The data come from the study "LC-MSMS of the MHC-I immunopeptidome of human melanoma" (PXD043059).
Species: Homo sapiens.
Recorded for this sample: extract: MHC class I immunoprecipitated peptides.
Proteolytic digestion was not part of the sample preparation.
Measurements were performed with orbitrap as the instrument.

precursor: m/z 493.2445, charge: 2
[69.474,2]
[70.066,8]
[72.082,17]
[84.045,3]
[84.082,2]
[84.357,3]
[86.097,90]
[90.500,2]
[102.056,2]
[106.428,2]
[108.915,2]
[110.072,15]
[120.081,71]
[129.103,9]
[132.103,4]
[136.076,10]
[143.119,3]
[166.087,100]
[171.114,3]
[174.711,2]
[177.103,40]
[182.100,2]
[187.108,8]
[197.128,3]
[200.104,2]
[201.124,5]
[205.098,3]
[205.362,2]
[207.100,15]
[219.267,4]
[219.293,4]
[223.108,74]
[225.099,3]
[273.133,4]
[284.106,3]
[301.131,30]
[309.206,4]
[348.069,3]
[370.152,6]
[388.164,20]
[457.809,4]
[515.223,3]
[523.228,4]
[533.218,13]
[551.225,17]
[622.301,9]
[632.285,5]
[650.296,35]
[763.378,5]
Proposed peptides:
  YHSYVIGF (secure)
Chemical formula: C49H64N10O12
Calculated mass: 984.4705 Da
Mass error: +4.0 ppm
Intensity explained: 78%
Backbone bonds with an ion: 6 of 7
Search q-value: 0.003
Protein match: Fatty acid CoA ligase Acsl3 (ACSL3, O95573)
Organism: Homo sapiens
Peaks accounted for:
imm. V 72.082
imm. L/I 86.097
imm. H 110.072
imm. F 120.081
imm. Y 136.076
internal IG-28 143.119
y1 166.087
internal IG 171.114
y2-18 205.098
y2 223.108
internal HS 225.099
a2 273.133
b2 301.131
b3-18 370.152
b3 388.164
b4-18 533.218
b4 551.225
a5 622.301
b5-18 632.285
b5 650.296
b6 763.378